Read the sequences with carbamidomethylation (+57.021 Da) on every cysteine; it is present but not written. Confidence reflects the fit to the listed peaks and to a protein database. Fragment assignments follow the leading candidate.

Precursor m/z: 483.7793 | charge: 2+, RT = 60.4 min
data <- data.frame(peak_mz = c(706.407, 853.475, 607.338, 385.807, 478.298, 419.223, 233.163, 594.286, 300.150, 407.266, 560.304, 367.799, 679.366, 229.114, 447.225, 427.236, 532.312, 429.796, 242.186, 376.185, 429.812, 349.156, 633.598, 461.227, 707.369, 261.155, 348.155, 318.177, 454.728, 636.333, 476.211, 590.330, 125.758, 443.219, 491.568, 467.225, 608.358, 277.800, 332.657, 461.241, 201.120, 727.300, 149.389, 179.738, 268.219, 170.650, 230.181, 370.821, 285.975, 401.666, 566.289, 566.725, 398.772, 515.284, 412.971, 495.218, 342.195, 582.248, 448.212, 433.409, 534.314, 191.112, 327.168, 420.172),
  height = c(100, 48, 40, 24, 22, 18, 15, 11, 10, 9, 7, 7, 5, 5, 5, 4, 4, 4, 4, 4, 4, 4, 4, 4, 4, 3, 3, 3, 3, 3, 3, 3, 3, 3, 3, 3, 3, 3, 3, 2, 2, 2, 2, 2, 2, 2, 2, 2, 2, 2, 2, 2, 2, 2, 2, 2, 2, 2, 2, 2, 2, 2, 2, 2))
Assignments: [(407.266, "y3"), (478.298, "y4"), (607.338, "y5"), (706.407, "y6"), (853.475, "y7"), (427.236, "y7^2+"), (261.155, "b2"), (560.304, "b5"), (707.369, "b6"), (242.186, "y2-H2O"), (233.163, "a2"), (532.312, "a5"), (300.150, "internal VEA"), (348.155, "internal EAF"), (376.185, "internal FVE")]
Sequence: LFVEAFLK, high
PTMs: none
Monoisotopic mass: 965.5586 Da
Share of listed intensity explained: 60%
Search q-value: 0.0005
Protein match: Fanconi anemia group D2 protein (FANCD2, Q9BXW9)
Observed mass: 965.544 Da
Residues whose order the peaks leave open: L7-K8

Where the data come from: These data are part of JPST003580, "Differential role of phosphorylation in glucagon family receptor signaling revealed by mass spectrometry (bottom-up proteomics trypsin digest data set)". In terms of species, the sample is from Homo sapiens. Recorded for this sample: strain: FreeStyle 293-F; material: cells; treatment: vehicle (DMSO); time: 10 min. The proteins underwent trypsin digestion.